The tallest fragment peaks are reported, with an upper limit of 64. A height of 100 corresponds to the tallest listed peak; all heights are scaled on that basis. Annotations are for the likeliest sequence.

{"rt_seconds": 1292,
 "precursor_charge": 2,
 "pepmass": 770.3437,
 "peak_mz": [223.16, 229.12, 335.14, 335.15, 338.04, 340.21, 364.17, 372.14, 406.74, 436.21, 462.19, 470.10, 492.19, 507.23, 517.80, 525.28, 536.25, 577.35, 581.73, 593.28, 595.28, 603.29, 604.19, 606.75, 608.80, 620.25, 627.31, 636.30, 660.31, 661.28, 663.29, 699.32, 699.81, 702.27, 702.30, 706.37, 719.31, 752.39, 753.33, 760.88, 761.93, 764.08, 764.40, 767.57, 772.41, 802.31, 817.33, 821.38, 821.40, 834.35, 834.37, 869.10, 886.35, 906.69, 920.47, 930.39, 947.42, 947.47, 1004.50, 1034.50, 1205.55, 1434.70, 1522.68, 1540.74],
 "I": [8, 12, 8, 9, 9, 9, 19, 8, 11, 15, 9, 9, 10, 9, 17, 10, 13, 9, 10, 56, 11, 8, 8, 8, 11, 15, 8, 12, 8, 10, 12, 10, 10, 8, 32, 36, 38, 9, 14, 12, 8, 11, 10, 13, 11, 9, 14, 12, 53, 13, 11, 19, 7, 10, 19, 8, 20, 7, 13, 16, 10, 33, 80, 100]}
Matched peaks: {"y_3": 364.17, "y_5": 536.25, "y_6": 593.28, "y_7": 706.37, "y_8": 821.38, "y_9": 920.47, "y_10": 1034.50, "y_12": 1205.55, "y_12²⁺": 603.29, "y_13²⁺": 660.31, "b_2": 335.14, "b_5": 620.25, "b_6": 719.31, "b_7": 834.35, "b_8": 947.42, "b_6-NH3": 702.27, "b_7-NH3": 817.33, "b_8-NH3": 930.39}
Candidate: (cam)-YNGNNVDLGTAC(cam)GK
Estimated confidence: 85%
Chemical formula: C62H98N20O24S | Precursor mass error: -3.6 ppm | Matched intensity: 31% | Bond coverage: 9 of 13 | Residues whose order the peaks leave open: G3-N4, T10-A11, C12-K14

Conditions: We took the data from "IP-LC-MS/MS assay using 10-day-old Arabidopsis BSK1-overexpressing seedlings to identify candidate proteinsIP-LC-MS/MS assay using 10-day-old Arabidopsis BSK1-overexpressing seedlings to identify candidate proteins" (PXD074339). Taxonomy: Arabidopsis thaliana. Sample details: material: seedlings; time: 10 days; extract: anti-GFP immunoprecipitation. The sample was digested using trypsin. Instrument used: timsTOF Pro. Fragmentation used: CID.